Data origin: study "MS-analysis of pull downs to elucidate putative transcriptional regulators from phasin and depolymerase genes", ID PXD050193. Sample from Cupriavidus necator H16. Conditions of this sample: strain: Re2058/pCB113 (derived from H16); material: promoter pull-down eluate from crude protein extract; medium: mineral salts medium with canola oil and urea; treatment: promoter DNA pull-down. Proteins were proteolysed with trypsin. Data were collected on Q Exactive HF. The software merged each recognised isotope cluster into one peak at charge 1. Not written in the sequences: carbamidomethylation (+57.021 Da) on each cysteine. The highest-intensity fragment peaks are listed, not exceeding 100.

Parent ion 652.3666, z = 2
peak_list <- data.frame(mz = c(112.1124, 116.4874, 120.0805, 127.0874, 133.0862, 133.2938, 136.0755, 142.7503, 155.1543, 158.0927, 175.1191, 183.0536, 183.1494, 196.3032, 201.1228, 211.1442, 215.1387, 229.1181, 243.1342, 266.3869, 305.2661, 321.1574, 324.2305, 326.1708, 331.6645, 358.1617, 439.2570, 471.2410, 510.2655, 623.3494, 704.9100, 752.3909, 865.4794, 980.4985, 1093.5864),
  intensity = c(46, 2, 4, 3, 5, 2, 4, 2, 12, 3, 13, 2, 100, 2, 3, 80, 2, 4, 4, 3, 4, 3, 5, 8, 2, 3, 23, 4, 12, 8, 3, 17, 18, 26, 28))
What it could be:
  (+26)-LALDLEIATYR - 80%
  (+26)-LALDIEIATYR - 5%
  anything else - 15%
I/L variants: identical fragment masses.
Marked peaks (first sequence): a1 (112.1124) | imm(Y) (136.0755) | y1-NH3 (158.0927) | y1 (175.1191) | a2 (183.1494) | internal-LD-CO (201.1228) | b2 (211.1442) | internal-LE-CO (215.1387) | internal-LD (229.1181) | internal-LE (243.1342) | y2-NH3 (321.1574) | b3 (324.2305) | internal-DLE (358.1617) | b4 (439.2570) | internal-LDLE (471.2410) | y4 (510.2655) | y5 (623.3494) | y6 (752.3909) | y7 (865.4794) | y8 (980.4985) | y9 (1093.5864)